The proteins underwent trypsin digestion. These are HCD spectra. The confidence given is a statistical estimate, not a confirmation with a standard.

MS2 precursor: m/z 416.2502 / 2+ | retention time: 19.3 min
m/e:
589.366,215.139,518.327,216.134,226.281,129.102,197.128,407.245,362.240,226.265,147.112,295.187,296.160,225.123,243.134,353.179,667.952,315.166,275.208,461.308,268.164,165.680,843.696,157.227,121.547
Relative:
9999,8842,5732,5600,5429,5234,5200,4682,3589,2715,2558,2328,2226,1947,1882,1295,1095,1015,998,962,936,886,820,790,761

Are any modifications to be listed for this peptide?
The answer is no.

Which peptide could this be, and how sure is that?
1. ELAGVSKK | 99%

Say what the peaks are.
[(129.102, "y1-H2O"), (147.112, "y1"), (215.139, "a2"), (216.134, "internal SK"), (225.123, "b2-H2O"), (243.134, "b2"), (275.208, "y2"), (295.187, "y6(2+)"), (296.160, "b3-H2O"), (315.166, "internal AGVS"), (353.179, "b4-H2O"), (362.240, "y3"), (407.245, "p-H2O(2+)"), (461.308, "y4"), (518.327, "y5"), (589.366, "y6")]

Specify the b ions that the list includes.
b2.

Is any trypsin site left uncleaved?
1 missed, following K7.